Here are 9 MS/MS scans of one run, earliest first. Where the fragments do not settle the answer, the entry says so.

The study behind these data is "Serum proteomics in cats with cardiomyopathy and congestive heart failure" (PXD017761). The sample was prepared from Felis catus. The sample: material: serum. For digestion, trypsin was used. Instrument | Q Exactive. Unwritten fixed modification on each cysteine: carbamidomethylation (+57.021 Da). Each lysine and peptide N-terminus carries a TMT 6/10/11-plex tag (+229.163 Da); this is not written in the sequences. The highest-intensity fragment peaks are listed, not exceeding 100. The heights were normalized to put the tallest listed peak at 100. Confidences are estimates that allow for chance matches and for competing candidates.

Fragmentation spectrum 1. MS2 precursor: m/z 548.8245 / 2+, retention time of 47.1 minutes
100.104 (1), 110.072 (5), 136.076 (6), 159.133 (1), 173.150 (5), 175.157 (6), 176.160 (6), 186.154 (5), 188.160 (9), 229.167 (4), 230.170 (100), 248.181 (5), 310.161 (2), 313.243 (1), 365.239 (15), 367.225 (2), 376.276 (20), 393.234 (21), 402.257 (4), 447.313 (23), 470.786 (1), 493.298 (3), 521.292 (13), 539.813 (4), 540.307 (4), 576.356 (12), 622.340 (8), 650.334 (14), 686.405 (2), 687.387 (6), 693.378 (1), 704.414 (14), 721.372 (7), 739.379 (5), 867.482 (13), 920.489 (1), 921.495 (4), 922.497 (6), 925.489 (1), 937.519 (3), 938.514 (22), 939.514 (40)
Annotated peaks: -
Proposed peptide: no confident match
Measured neutral mass: 1095.634 Da

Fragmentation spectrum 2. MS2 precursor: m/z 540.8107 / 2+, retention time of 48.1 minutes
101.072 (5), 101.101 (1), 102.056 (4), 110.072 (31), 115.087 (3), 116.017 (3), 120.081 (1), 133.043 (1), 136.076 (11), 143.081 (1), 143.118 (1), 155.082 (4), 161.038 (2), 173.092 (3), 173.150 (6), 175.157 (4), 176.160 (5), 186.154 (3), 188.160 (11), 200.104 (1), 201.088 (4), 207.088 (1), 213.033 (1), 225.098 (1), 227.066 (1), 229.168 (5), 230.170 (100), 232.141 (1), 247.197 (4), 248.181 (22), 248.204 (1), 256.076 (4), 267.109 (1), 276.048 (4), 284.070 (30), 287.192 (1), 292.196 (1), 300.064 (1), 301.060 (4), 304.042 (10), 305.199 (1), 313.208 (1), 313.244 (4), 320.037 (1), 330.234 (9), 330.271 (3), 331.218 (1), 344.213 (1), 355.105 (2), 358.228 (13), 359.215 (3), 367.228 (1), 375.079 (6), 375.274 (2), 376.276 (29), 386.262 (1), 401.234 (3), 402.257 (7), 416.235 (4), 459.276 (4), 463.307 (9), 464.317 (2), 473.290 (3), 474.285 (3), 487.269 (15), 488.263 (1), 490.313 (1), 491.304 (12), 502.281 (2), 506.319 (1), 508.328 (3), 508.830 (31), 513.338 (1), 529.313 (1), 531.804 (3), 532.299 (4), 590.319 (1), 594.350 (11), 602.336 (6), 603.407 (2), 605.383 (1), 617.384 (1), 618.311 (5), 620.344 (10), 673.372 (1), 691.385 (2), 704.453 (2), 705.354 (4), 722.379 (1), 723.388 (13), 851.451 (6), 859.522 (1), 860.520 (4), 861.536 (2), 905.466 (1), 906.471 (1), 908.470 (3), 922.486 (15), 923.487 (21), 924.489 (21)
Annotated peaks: 376.28 = y1 +K; 463.31 = y2 +S; 287.19 = b1 +G; 344.21 = b2 +G; 502.28 = b4 +TG; 474.29 = a4; 230.17 = cleaved tag
Proposed peptide: GGTGDSK as its M+1 isotope (0.55)
Measured neutral mass: 1079.607 Da (M+1 peak)

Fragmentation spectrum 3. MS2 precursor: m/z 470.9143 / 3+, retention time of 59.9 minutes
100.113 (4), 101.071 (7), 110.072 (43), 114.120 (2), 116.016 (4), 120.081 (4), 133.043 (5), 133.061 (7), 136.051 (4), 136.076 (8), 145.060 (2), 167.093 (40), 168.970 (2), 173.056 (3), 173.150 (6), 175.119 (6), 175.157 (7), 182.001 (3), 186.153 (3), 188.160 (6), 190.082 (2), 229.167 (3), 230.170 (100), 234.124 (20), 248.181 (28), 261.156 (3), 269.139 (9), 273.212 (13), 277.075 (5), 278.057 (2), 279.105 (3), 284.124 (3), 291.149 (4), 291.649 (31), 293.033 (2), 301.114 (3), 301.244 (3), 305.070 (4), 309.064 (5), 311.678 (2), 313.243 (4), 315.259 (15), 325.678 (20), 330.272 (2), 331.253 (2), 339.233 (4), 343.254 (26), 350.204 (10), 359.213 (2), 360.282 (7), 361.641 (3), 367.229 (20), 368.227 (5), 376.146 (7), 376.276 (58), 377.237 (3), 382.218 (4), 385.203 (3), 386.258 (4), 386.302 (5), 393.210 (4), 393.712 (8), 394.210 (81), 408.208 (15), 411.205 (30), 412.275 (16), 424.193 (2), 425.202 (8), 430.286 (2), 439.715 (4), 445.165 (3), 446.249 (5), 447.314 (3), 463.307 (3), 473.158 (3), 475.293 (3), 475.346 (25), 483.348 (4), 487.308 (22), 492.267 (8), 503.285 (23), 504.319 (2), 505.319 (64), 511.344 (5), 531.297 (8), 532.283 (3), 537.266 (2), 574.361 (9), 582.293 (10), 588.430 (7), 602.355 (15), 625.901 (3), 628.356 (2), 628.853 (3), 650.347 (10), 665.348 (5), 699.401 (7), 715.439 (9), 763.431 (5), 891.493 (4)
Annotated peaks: -
Proposed peptide: no reliable match
Measured neutral mass: 1409.721 Da

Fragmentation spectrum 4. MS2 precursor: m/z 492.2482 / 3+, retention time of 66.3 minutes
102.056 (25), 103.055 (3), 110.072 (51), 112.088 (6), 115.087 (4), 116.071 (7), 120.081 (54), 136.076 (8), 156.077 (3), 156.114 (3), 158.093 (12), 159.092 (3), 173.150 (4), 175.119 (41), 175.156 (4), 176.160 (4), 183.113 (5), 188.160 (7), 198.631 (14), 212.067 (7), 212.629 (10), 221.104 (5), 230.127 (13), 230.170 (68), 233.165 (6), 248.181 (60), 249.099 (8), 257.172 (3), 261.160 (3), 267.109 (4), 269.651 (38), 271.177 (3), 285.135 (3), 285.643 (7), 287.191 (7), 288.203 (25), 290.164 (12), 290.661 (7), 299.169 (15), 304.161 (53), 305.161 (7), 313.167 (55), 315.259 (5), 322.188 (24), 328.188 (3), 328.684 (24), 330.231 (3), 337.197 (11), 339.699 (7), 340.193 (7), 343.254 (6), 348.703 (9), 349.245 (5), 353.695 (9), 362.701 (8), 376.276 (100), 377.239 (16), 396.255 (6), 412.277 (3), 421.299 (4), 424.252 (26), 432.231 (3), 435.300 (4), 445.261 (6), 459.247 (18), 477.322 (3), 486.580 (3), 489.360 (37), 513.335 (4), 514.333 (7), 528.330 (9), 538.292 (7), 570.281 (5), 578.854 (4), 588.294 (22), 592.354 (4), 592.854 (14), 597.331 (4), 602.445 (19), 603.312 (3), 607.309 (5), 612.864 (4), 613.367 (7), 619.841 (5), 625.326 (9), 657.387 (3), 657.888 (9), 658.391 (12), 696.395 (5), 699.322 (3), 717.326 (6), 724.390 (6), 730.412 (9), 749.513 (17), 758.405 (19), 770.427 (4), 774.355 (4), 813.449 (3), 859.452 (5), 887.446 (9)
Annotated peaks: 175.12 = y1 +R; 322.19 = y2 +F; 459.25 = y3 +H; 230.13 = y3++; 717.33 = y5 +EE; 774.36 = y6 +G; 377.24 = b1 +F; 588.29 = b3 +ND[Dehydrated]; 758.41 = b5 +LG; 887.45 = b6 +E; 158.09 = y1-NH3; 305.16 = y2-NH3; 570.28 = y4-H2O; 285.64 = y4-H2O++; 699.32 = y5-H2O; 349.25 = a1; 730.41 = a5; 859.45 = a6; 102.06 = imm E; 110.07 = imm H; 112.09 = imm R-NH3; 120.08 = imm F; 230.17 = cleaved tag
Proposed peptide: FND[Dehydrated]LGEEHFR (0.85)
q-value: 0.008
Measured neutral mass: 1473.723 Da
Order not fixed by the main ion series: N2-D3

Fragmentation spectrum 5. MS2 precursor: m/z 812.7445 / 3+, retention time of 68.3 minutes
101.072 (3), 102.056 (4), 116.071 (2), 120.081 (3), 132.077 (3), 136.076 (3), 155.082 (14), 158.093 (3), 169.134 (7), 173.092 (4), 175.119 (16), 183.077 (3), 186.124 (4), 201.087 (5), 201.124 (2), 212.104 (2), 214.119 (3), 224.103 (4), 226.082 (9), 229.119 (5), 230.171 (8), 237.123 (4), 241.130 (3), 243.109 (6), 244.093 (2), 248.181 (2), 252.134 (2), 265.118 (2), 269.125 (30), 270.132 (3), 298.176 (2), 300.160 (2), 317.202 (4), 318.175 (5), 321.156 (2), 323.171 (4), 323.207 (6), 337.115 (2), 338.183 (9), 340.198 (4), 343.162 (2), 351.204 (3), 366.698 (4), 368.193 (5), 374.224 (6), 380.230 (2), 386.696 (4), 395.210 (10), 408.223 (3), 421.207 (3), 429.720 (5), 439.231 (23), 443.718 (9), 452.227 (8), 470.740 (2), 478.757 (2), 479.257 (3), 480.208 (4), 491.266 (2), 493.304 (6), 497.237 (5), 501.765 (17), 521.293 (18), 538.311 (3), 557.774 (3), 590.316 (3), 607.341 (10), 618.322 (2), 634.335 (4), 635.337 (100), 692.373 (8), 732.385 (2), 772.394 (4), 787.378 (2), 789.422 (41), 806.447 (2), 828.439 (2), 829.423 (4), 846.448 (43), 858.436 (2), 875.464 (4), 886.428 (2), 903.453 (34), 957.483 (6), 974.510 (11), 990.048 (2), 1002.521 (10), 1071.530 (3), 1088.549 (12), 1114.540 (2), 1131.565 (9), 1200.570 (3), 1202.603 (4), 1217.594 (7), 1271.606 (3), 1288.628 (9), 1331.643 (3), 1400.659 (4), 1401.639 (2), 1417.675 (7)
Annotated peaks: 175.12 = y1 +R; 1202.60 = y10; 317.20 = b1 +S; 374.22 = b2 +G; 158.09 = y1-NH3; 421.21 = y7-H2O++; 101.07 = imm Q; 102.06 = imm E; 230.17 = cleaved tag
Proposed peptide: SGGSTTSQSPLLETCVPDRGR as its M+2 isotope (0.15); or SGGSTTSQ[Deamidated]SPLLETCVPDRGR as its M+1 isotope (0.10); or GGGSFVERCQELVRSGPESR (0.05)
Measured neutral mass: 2435.212 Da (M+2 peak)

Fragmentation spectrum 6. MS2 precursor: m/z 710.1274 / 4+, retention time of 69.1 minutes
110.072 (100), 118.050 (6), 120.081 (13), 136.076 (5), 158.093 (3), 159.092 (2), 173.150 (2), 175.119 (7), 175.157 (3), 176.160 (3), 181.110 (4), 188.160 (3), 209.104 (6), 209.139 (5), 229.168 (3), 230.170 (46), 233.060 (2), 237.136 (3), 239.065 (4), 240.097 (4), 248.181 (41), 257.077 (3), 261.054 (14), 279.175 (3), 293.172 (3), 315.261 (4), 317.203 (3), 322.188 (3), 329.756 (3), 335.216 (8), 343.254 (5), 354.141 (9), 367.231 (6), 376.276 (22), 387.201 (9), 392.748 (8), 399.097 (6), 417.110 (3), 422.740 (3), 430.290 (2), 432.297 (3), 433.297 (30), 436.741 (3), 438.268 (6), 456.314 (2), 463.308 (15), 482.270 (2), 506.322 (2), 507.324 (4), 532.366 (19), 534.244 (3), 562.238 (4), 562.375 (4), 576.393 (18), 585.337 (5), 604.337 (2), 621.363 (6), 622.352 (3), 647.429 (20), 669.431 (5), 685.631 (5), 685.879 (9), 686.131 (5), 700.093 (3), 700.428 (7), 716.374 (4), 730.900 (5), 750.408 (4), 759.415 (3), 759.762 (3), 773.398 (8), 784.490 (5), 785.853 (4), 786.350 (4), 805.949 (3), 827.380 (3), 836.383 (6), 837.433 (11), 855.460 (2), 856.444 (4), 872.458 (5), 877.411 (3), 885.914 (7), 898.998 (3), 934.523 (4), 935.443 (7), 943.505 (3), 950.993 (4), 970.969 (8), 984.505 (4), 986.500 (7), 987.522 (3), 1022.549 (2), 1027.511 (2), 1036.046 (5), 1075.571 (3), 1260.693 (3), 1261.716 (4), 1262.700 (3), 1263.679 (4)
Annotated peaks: 376.28 = y1 +K; 463.31 = y2 +S; 576.39 = y3 +L; 647.43 = y4 +A; 784.49 = y5 +H; 392.75 = y5++; 785.85 = b13++; 836.38 = b14++ +T; 885.91 = b15++ +V; 935.44 = b16++ +V; 970.97 = b17++ +A; 1027.51 = b18++ +L; 387.20 = b5-H2O++; 827.38 = b14-H2O++; 877.41 = b15-NH3++; 322.19 = internal-ALH; 110.07 = imm H; 120.08 = imm F; 230.17 = cleaved tag; 786.35 = b13++ iso1
Proposed peptide: QQN[Ammonia-loss]AHGGFSSTQDTVVALHALSK (0.15); or Q[Ammonia-loss]QNAHGGFSSTQDTVVALHALSK (0.10); or QQ[Ammonia-loss]NAHGGFSSTQDTVVALHALSK (0.10)
Measured neutral mass: 2836.480 Da

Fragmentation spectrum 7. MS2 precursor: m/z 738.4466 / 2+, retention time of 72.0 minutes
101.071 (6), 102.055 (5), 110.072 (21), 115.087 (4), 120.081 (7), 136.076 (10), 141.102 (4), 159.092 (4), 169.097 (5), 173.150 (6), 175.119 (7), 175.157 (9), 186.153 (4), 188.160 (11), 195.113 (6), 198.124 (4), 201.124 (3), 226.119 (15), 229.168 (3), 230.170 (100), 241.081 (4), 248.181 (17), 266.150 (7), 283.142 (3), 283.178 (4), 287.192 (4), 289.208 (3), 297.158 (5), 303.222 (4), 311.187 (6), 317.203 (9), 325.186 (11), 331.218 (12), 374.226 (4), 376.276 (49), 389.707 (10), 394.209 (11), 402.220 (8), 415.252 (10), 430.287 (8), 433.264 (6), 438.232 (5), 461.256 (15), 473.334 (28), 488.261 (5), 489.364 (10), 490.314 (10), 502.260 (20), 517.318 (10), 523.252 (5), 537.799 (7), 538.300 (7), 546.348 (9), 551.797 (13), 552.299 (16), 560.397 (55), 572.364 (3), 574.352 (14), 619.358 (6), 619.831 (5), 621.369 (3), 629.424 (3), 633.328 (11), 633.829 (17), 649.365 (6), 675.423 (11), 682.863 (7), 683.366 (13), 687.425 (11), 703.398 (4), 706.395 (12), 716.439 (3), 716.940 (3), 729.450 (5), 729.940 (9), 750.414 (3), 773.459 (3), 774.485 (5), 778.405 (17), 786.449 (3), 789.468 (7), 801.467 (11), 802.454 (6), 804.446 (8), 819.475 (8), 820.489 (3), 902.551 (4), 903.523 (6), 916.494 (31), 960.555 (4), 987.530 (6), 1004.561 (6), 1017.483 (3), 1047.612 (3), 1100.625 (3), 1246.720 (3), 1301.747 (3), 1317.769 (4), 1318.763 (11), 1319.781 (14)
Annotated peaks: 376.28 = y1 +K; 489.36 = y2 +I; 560.40 = y3 +A; 675.42 = y4 +N[Deamidated]; 789.47 = y5 +N; 902.55 = y6 +L; 317.20 = b1 +S; 374.23 = b2 +G; 461.26 = b3 +S; 687.43 = b5 +LL; 801.47 = b6 +N; 916.49 = b7 +N[Deamidated]; 987.53 = b8 +A; 1100.63 = b9 +I; 289.21 = a1; 433.26 = a3; 729.94 = p-NH3++; 230.17 = cleaved tag
Proposed peptide: SGSLLNN[Deamidated]AIK (0.99)
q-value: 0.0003
Measured neutral mass: 1474.879 Da
Order not fixed by the main ion series: none

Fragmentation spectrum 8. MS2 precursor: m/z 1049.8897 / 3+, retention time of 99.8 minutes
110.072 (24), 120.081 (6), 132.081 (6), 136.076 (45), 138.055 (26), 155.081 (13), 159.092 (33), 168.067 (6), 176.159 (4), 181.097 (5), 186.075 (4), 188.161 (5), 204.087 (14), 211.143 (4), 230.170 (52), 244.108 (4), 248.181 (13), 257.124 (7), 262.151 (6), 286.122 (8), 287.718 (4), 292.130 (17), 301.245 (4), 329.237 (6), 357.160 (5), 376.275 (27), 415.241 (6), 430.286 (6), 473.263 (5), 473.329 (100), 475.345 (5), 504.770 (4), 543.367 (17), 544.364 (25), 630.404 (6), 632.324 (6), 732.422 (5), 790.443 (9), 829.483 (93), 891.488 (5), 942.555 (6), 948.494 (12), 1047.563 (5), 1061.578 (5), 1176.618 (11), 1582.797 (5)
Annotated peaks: 376.28 = y1 +K; 473.33 = y2 +P; 544.36 = y3 +A; 732.42 = y5 +GM; 829.48 = y6 +P; 415.24 = y6++; 942.56 = y7 +I; 329.24 = b1 +V; 430.29 = b2 +T; 543.37 = b3 +I; 630.40 = b4 +S; 790.44 = b5 +C; 891.49 = b6 +T; 948.49 = b7 +G; 1061.58 = b8 +I; 1176.62 = b9 +D; 1582.80 = b13; 301.25 = a1; 155.08 = internal-PG; 211.14 = internal-IP; 257.12 = internal-QQ; 286.12 = internal-PGM; 292.13 = internal-YQ; 357.16 = internal-PGMA; 136.08 = imm Y; 159.09 = imm W; 230.17 = cleaved tag
Proposed peptide: VTISCTGIDSYVGW[Oxidation]YQQIPGMAPK as its M+2 isotope (0.90)
Measured neutral mass: 3146.647 Da (M+2 peak)
Order not fixed by the main ion series: S10-G13, W14-Q17, G20-M21

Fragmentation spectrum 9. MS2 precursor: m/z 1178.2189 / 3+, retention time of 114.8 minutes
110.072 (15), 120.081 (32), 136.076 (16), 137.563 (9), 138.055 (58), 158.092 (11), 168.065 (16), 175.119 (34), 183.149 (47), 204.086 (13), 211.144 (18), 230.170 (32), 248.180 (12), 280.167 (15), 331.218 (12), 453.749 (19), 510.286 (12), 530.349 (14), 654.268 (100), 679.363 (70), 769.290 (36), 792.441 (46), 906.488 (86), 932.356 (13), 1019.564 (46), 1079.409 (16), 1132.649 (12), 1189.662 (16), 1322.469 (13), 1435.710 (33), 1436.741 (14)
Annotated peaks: 175.12 = y1 +R; 654.27 = y5; 769.29 = y6 +N[Deamidated]; 932.36 = y7 +Y; 1079.41 = y8 +F; 331.22 = b1 +T; 679.36 = b5; 792.44 = b6 +I; 906.49 = b7 +N; 1019.56 = b8 +I; 1132.65 = b9 +L; 1189.66 = b10 +G; 158.09 = y1-NH3; 183.15 = internal-PL-CO; 211.14 = internal-PL; 120.08 = imm F; 136.08 = imm Y; 230.17 = cleaved tag
Proposed peptide: TAGYGINILGM[Oxidation]DPLSTPFDNEFYN[Deamidated]GFCDR as its M+2 isotope (0.90)
Measured neutral mass: 3531.635 Da (M+2 peak)
Order not fixed by the main ion series: A2-G5, M11-E21, G25-D28